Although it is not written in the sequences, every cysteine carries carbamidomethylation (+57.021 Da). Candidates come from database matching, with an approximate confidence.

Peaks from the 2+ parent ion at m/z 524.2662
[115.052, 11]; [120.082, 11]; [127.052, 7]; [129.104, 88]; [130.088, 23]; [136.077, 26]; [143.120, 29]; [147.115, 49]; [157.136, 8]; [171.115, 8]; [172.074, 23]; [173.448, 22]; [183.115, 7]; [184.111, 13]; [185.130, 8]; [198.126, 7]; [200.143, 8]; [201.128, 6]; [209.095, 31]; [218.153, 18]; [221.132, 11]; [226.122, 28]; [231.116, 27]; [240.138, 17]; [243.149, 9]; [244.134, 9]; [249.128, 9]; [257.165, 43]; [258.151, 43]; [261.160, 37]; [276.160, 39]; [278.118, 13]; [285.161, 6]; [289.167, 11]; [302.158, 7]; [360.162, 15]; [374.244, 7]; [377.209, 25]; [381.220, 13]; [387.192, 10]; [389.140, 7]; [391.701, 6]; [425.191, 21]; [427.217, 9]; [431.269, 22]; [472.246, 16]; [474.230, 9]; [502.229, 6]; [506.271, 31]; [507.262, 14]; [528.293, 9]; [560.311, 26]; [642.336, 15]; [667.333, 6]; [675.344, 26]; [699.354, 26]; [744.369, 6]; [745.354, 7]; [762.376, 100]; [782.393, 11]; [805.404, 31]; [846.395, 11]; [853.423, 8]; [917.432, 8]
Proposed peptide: NKYNFYAK [confident, 99%]
PTMs: none; Calculated mass: 1046.5185 Da; Precursor error: -0.7 ppm; Bonds covered: 6 of 7; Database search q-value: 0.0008; From protein: Rubredoxin (rbr, D5RD91); Order taken from the database: N1-K2
Peak annotations: 120.082 -> immonium F, 129.104 -> y1-H2O, 130.088 -> y1-NH3, 136.077 -> immonium Y, 147.115 -> y1, 200.143 -> y2-H2O, 201.128 -> y2-NH3, 218.153 -> y2, 226.122 -> b2-NH3, 243.149 -> b2, 381.220 -> y3, 528.293 -> y4, 642.336 -> y5, 667.333 -> b5, 805.404 -> y6

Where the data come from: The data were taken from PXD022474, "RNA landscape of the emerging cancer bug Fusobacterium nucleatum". The origin of the sample is Fusobacterium nucleatum subsp. nucleatum ATCC 23726. The sample: strain: ATCC 23726. Peptides were produced with trypsin as the protease. Spectra were acquired by HCD fragmentation; the instrument was Orbitrap Fusion.